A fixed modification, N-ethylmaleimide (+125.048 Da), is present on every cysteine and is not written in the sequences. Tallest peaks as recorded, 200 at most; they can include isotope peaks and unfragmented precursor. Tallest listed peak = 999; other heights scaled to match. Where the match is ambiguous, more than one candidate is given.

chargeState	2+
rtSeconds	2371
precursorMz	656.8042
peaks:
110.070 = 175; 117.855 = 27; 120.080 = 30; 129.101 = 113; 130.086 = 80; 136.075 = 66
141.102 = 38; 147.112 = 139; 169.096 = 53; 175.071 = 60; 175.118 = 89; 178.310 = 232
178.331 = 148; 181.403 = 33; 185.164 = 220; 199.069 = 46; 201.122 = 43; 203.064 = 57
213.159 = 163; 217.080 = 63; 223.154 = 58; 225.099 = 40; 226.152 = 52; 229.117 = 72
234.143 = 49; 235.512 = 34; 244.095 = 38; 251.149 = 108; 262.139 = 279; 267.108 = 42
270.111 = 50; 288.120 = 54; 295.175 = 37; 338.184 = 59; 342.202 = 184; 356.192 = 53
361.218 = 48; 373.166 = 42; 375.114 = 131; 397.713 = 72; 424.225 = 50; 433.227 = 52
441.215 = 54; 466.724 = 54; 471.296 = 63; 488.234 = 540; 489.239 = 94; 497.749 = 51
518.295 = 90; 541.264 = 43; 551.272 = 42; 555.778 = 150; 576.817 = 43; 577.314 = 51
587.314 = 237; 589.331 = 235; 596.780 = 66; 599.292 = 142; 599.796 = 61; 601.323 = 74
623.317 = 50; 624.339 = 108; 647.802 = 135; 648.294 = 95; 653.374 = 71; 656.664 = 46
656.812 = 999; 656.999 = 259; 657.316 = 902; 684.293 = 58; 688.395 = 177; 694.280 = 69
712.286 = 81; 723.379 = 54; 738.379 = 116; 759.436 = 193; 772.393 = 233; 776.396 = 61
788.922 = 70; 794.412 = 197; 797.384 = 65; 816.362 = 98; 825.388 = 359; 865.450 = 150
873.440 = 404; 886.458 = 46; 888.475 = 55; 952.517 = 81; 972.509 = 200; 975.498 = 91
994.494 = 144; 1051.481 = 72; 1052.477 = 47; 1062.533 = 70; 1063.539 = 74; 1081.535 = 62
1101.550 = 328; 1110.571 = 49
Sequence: DSGDLSHLPEDK
P(correct): 99%
Lower-ranked matches: none close
PTMs: none; Monoisotopic mass: 1311.5943 Da; Explained intensity: 28%; Bond coverage: 8 of 11; Order not fixed by the main ion series: G3-D4, L5-S6, P9-E10
Annotated peaks:
  147.112 y1
  262.139 y2
  488.234 y4
  601.323 y5
  738.379 y6
  555.778 y10²⁺
  599.292 y11²⁺
  203.064 b2
  375.114 b4
  712.286 b7
  825.388 b8
  1051.481 b10
  129.101 y1-H2O
  130.086 y1-NH3
  373.166 y3-H2O
  694.280 b7-H2O
  175.071 a2
  684.293 a7
  797.384 a8
  647.802 p-H2O²⁺
  648.294 p-NH3²⁺
  338.184 int. LSH
  110.070 imm. H
  489.239 y4 M+1
  599.796 y11²⁺ M+1
  1052.477 b10 M+1

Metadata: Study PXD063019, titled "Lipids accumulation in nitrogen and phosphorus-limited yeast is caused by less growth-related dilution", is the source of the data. The study's record names Yarrowia lipolytica and Rhodotorula toruloides. Conditions of this sample: strain: IFO0880; material: cells; method: label-free data-dependent acquisition, Orbitrap Fusion Lumos. Enzymatic digestion was performed using trypsin. Fragmentation used: HCD.